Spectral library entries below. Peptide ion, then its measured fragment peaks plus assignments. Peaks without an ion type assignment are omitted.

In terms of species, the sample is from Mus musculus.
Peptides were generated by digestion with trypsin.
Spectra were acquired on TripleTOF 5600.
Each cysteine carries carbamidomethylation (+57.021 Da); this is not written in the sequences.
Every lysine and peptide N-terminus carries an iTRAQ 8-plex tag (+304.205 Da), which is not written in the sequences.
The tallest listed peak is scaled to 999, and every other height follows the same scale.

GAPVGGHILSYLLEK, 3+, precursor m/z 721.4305
110.070 999 imm H
136.075 180 imm Y
362.234 224 b1
405.278 130 a2
433.271 526 b2
451.319 455 y1
497.290 165 b8^2+
580.355 180 y2
588.341 122 b10-H2O^2+
597.356 85 b10^2+
686.402 162 b5
693.442 231 y3
735.432 113 b12^2+
743.435 862 b6
806.519 88 y4
852.493 593 a7
880.492 584 b7
969.600 107 y5
1056.630 136 y6
1106.676 102 b9
1169.726 171 y7
Posterior probability: 99%

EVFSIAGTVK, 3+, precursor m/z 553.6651
173.129 163 int. SI-CO
201.122 58 int. SI
305.210 64 tag ion
406.261 98 a1
434.253 999 b1
451.310 787 y1
505.323 182 a2
533.318 617 b2
550.390 178 y2
651.421 79 y3
680.385 371 b3
690.445 90 y4-H2O
708.456 144 y4
749.410 466 b4-H2O
761.483 75 y5-H2O
767.419 464 b4
862.492 116 b5-H2O
880.516 88 b5
951.560 71 b6
1091.599 64 b8-H2O
Posterior probability: 99%